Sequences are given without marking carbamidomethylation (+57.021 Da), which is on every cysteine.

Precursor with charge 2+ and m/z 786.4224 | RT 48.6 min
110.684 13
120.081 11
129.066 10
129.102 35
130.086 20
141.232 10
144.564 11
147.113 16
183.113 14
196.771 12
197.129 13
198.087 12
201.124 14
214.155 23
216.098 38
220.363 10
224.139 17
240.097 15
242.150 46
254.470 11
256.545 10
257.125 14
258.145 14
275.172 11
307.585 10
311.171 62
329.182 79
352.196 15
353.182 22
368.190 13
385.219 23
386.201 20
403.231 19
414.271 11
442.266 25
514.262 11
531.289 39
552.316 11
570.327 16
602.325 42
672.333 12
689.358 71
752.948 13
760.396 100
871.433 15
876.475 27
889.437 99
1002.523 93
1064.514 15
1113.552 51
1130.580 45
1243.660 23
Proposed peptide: LSQLQLEASAQQQK
Match probability: 0.99
Modified residues: none; Elemental formula: C66H114N20O24; Calculated monoisotopic mass: 1570.8315 Da; Error: -0.8 ppm; Matched intensity: 81%; Protein: peptidylprolyl isomerase (fkbp15b, A0A8C4HT87); Protein positions: 651-664; Organism: Dicentrarchus labrax; Precursor neutral mass: 1570.830 Da; Residues whose order the peaks leave open: L1-S2
Peak annotations: {"y7": 760.396, "y8": 889.437, "y9": 1002.523, "b3": 329.182, "y6": 689.358, "b3-H2O": 311.171, "y10-NH3": 1113.552, "internal QL": 242.150, "y10": 1130.580, "y5": 602.325, "y4": 531.289, "internal SQ": 216.098, "y1-H2O": 129.102, "b4": 442.266, "y11": 1243.660, "y3-H2O": 385.219, "internal QL-CO": 214.155, "y1-NH3": 130.086, "y3-NH3": 386.201, "y3": 403.231, "b5": 570.327, "y1": 147.113, "y8-H2O": 871.433, "b2-H2O": 183.113, "y2-NH3": 258.145, "internal QQ": 257.125, "b2": 201.124, "internal SQ-H2O": 198.087, "y6-NH3": 672.333, "a4": 414.271, "y2": 275.172, "y4-NH3": 514.262, "b5-H2O": 552.316}

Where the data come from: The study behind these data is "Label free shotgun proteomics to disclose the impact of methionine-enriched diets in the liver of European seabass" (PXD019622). The sample derives from Dicentrarchus labrax. Enzyme: trypsin. Tandem mass spectra were obtained on Q Exactive.